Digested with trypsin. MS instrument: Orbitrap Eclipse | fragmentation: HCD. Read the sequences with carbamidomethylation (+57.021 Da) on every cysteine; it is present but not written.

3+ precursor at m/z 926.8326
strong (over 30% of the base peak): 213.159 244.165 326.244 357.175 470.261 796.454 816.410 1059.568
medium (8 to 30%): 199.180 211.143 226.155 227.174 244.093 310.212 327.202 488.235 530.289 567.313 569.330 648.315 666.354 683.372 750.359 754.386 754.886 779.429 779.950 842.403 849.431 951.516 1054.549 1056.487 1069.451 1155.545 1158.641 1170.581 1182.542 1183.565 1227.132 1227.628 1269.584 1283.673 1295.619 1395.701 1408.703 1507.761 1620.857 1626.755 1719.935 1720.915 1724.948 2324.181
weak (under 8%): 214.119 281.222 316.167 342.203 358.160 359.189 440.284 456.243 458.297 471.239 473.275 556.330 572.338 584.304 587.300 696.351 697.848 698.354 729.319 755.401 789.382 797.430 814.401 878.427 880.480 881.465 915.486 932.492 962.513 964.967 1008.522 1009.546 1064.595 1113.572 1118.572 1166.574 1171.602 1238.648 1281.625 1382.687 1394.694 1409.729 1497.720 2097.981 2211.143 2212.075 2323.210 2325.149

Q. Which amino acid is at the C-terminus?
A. Lysine, written K.

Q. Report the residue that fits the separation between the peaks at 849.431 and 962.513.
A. They sit 113.082 apart, and that matches leucine or isoleucine (L/I) (residue mass 113.084).

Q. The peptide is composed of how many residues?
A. The peptide has 24 residues.

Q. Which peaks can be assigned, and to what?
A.
1059.568,y9
213.159,b2
244.165,y2
357.175,int LNE
326.244,b3
1283.673,y22++
750.359,y6
1227.628,y21++ iso1
1507.761,b13
530.289,y9++
1724.948,y15
1719.935,b15
567.313,b10-H2O++
310.212,int LVP
849.431,y7
754.886,b13++ iso1
1620.857,b14
1170.581,y20++
754.386,b13++
1054.549,b9
1158.641,y10
1227.132,y21++
226.155,y2-H2O
488.235,y4
587.300,y5
358.160,int LDE
572.338,int PLVYV
359.189,y3
962.513,y8
473.275,int PLVY
456.243,int NELV
342.203,int LLD

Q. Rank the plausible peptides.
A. IVLLDESFHPLNELVPLVYVEDPK (prob. 99%)
Probable co-eluting peptide: NVFDEAILAALEPPEPK (2+), giving b2 214.119, y4 470.261, y6 696.351, y8 880.480, y9 951.516, y10 1064.595